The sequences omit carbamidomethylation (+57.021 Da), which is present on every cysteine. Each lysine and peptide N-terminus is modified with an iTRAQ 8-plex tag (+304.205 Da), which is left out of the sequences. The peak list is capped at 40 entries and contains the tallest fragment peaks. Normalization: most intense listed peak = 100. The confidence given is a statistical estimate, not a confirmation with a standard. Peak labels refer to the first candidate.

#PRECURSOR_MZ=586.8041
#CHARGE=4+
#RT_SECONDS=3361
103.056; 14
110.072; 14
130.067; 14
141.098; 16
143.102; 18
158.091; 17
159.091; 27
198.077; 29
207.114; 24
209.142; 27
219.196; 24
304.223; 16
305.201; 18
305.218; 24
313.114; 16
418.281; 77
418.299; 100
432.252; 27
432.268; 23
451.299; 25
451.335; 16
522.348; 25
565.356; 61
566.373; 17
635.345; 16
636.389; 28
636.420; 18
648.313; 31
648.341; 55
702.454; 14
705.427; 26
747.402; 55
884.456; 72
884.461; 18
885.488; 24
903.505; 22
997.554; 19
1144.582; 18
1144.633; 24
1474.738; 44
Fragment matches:
432.252	y4
648.341	y6
747.402	y7
884.456	y8
997.554	y9
1144.633	y10
1474.738	y13
418.299	b1
565.356	b2
158.091	y1-NH3
705.427	b4-H2O
110.072	immonium H
Candidates: {"IFASFNDTFIHVTDLSGR": 0.99}
Formula: C100[13C]7H162N27[15N]O31 | Share of listed intensity explained: 44% | Backbone bonds with an ion: 9 of 17 | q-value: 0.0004 | Measured neutral mass: 2343.187 Da | Order not shown by the fragments: A3-F5, N6-T8, T13-D14, L15-R18

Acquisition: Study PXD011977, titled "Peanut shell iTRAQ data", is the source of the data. Sample from Arachis hypogaea. Experimental condition: run type: fraction series; material: shell; extract: high-pH reversed-phase peptide fraction; itraq channels: mixed treatment conditions. Proteolysis: trypsin. Instrument of acquisition: TripleTOF 5600.